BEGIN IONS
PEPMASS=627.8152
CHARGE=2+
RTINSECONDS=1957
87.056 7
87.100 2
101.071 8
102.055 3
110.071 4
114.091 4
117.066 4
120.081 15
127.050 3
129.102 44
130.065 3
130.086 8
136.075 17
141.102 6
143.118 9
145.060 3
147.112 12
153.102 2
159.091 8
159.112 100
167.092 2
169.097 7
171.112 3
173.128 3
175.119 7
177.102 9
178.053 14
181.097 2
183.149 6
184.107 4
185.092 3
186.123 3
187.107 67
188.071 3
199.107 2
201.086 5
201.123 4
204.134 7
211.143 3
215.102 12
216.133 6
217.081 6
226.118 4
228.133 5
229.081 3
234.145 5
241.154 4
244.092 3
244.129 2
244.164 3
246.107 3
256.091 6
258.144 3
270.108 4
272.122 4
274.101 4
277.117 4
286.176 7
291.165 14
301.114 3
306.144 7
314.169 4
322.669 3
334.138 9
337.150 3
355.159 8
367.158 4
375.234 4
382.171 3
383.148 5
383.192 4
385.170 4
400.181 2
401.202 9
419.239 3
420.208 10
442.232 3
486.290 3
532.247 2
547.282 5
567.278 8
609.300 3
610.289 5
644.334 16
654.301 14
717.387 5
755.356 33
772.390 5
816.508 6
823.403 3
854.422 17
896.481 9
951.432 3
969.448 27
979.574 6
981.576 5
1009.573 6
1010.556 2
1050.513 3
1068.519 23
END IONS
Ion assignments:
y1 +K 147.11
y2 +S 234.15
y3 +G 291.17
y4 +E 420.21
y5 +F 567.28
y7 +TS 755.36
y8 +V 854.42
y9 +D 969.45
y10 +V 1068.52
b2 +SV 187.11
b3 +V 286.18
b4 +D 401.20
y1-H2O 129.10
y1-NH3 130.09
y2-H2O 216.13
y9-H2O 951.43
y10-H2O 1050.51
b2-H2O 169.10
b4-H2O 383.19
a2 159.11
int. GS-CO 117.07
int. GS-H2O 127.05
int. GS 145.06
int. VT-CO 173.13
int. VT 201.12
int. VD 215.10
int. EGS-H2O 256.09
int. EGS 274.10
int. FE 277.12
int. VVD 314.17
int. FEG 334.14
imm. E 102.06
imm. F 120.08
Best match: SVVDVTSFEGSK (99%)
Formula: C54H87N13O21
Precursor mass error: +1.5 ppm
Share of listed intensity explained: 59%
Bond coverage: 9 of 11
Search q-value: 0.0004
Neutral mass: 1253.616 Da

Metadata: The protein sample was treated with trypsin for digestion. Acquired on Q Exactive with HCD.